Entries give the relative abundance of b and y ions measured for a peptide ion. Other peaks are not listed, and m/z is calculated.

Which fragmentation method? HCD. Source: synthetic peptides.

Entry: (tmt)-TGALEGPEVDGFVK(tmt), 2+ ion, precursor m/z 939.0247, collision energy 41
331.218	24	b1+
376.276	66	y1+
388.239	44	b2+
459.276	100	b3+
475.344	28	y2+
572.361	47	b4+
622.413	8	y3+
679.434	49	y4+
701.403	43	b5+
758.425	24	b6+
794.461	12	y5+
855.477	2	b7+
893.529	6	y6+
984.520	14	b8+
1022.572	1	y7+
1083.588	3	b9+
1119.625	4	y8+
1176.646	6	y9+
1198.615	9	b10+
1255.637	4	b11+
1305.689	2	y10+
1402.705	2	b12+

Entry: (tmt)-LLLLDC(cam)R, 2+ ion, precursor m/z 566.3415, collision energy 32
175.119	5	y1+
335.150	100	y2+
343.254	17	b1+
450.177	1	y3+
456.338	9	b2+
563.261	1	y4+
569.422	10	b3+
676.345	3	y5+
682.506	6	b4+
789.429	5	y6+
797.533	72	b5+
957.564	2	b6+

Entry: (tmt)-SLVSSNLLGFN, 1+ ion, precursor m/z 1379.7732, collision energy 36
133.061	3	y1+
280.129	3	y2+
317.202	59	b1+
430.286	100	b2+
450.235	1	y4+
529.355	81	b3+
616.387	44	b4+
703.419	32	b5+
817.462	97	b6+
930.546	38	b7+
1043.630	11	b8+
1100.651	7	b9+

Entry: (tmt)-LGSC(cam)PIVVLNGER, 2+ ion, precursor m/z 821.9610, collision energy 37
175.119	91	y1+
304.162	4	y2+
343.254	85	b1+
361.183	21	y3+
400.276	45	b2+
475.226	16	y4+
487.308	45	b3+
588.310	21	y5+
647.338	100	b4+
687.378	30	y6+
744.391	11	b5+
786.447	23	y7+
857.475	79	b6+
899.531	8	y8+
956.544	77	b7+
996.584	88	y9+
1055.612	47	b8+
1156.614	28	y10+
1168.696	13	b9+
1243.646	23	y11+
1282.739	9	b10+
1300.668	99	y12+
1339.760	3	b11+

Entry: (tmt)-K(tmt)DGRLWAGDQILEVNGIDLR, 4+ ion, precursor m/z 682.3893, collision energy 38
175.119	24	y1+
288.203	88	y2+
294.218	2	b1++
351.731	8	b2++
403.230	8	y3+
448.271	2	b8+++
458.292	2	b4++
486.614	83	b9+++
514.834	2	b5++
516.314	4	y4+
529.300	65	b10+++
566.995	19	b11+++
573.336	29	y5+
587.428	2	b1+
604.689	4	b12+++
607.874	2	b6++
643.393	3	b7++
647.703	5	b13+++
671.903	3	b8++
687.378	23	y6+
702.455	12	b2+
729.417	100	b9++
786.447	19	y7+
793.446	97	b10++
849.988	29	b11++
851.479	2	b19+++
906.530	11	b12++
915.489	18	y8+
971.052	12	b13++
1028.573	12	y9+

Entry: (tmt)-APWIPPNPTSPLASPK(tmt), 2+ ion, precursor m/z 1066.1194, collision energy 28
301.207	18	b1+
473.328	16	y2+
560.361	8	y3+
584.339	13	b3+
631.398	3	y4+
697.423	100	b4+
717.911	42	y12++
841.534	11	y6+
916.019	16	y15++
928.567	3	y7+
1005.572	3	b7+
1126.667	8	y9+
1290.704	3	b10+
1337.763	5	y11+
1434.815	74	y12+
1658.910	3	b14+

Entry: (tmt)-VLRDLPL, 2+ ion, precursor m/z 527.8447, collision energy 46
229.155	97	y2+
329.239	48	b1+
342.239	2	y3+
357.229	100	b4++
413.771	4	b5++
442.323	24	b2+
462.297	3	b6++
598.424	2	b3+
613.367	4	y5+
713.451	5	b4+
726.451	4	y6+
826.535	1	b5+

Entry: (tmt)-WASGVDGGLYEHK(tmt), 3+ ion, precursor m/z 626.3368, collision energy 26
257.171	71	y2++
321.692	29	y3++
376.276	75	y1+
403.224	61	y4++
416.250	8	b1+
459.766	15	y5++
487.287	8	b2+
488.277	11	y6++
513.335	100	y2+
516.787	88	y7++
574.301	25	y8++
631.340	12	b4+
642.377	61	y3+
695.862	9	y11++
730.409	15	b5+
731.380	16	y12++
751.367	24	b12++
805.441	34	y4+
845.435	35	b6+
902.457	6	b7+
959.478	47	b8+
1072.562	45	b9+
1235.626	6	b10+
1364.668	11	b11+

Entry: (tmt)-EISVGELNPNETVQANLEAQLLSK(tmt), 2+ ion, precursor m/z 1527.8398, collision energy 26
376.276	29	y1+
463.308	43	y2+
472.297	29	b2+
559.329	14	b3+
576.392	29	y3+
658.397	57	b4+
689.476	14	y4+
817.534	29	y5+
844.461	29	b6+
888.572	29	y6+
957.545	57	b7+
1017.614	14	y7+
1071.588	100	b8+
1244.741	14	y9+
1443.837	14	y11+